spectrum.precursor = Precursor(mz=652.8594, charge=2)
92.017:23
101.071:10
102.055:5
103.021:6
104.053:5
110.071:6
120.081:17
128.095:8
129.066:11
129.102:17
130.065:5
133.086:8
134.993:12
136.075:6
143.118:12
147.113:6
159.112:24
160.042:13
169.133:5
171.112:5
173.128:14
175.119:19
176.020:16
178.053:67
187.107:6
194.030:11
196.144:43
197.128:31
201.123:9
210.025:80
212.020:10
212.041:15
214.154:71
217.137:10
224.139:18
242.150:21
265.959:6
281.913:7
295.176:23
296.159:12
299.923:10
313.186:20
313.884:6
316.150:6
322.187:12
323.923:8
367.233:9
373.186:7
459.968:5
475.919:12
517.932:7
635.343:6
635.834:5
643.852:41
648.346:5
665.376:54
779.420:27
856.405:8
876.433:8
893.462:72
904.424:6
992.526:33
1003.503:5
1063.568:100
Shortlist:
1. QIAVNNPFVFR	0.99
Mods: none; Elemental formula: C61H93N17O15; Theoretical neutral mass: 1303.7037 Da; Precursor mass error: +0.4 ppm; Cleavages seen: 7 of 10; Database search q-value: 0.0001; Source protein: Cleavage and polyadenylation specificity factor 73 (Cpsf73, Q9VE51); Protein's organism: Drosophila melanogaster; Measured neutral mass: 1303.704 Da; Stretches of unproven order: Q1-I2, P7-V9
What each peak is:
1063.57,y9
893.46,y7
214.15,a2
665.38,y5
643.85,parent-H2O^2+
992.53,y8
779.42,y6
295.18,b3-H2O
242.15,b2
313.19,b3
175.12,y1
224.14,b2-H2O
120.08,imm F
143.12,internal-AV-CO
322.19,y2
296.16,b3-NH3
101.07,a1
876.43,y7-NH3
171.11,internal-AV
648.35,y5-NH3

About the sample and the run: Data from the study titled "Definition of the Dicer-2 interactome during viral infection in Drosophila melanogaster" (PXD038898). The sample was sourced from Drosophila melanogaster. The study maps in vivo protein partners of Dicer-2 in adult fruit flies by anti-GFP immunoprecipitation and mass spectrometry. Dicer-2 null flies complemented with wild-type, helicase-mutant or RNase III-mutant GFP::Dicer-2 were compared with control lines (wild-type and GFP-expressing) after mock (TRIS) or Drosophila C virus injection, in triplicate. Sample details: material: whole adult flies; extract: anti-GFP immunoprecipitate. Enzyme: trypsin. Measurements were performed with Q Exactive as the instrument.